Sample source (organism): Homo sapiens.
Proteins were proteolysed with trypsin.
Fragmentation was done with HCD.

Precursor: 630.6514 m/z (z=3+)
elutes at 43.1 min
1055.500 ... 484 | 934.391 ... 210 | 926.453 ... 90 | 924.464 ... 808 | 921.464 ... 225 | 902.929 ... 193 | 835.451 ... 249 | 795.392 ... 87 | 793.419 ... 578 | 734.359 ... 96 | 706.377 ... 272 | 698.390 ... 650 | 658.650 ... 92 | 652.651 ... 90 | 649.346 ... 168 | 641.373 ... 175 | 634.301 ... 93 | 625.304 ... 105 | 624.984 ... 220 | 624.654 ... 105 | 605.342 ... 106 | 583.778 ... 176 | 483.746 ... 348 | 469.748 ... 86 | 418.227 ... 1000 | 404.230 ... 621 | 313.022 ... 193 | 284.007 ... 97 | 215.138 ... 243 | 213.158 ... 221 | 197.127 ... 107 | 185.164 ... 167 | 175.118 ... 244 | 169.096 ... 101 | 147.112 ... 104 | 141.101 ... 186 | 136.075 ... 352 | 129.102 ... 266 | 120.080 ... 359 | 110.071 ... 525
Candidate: RSIQGVGHMMSTMVLSR - high
Formula: C77H136N26O23S3
Monoisotopic mass: 1888.9434 Da
Error: -5.8 ppm
Bonds covered: 7 of 16
From protein: Inositol 1,4,5-trisphosphate-gated calcium channel ITPR3 (ITPR3, Q14573)
Organism: Homo sapiens
Order taken from the database: R1-V6, S11-T12, M13-S16
Annotation: 110.071 immonium H | 175.118 y1 | 185.164 internal VL-CO | 213.158 internal VL | 418.227 b8^2+ | 483.746 b9^2+ | 583.778 b11-H2O^2+ | 605.342 y5 | 624.654 p-H2O^3+ | 624.984 p-NH3^3+ | 634.301 b12-H2O^2+ | 641.373 b6 | 698.390 b7 | 793.419 y7 | 835.451 b8 | 924.464 y8 | 1055.500 y9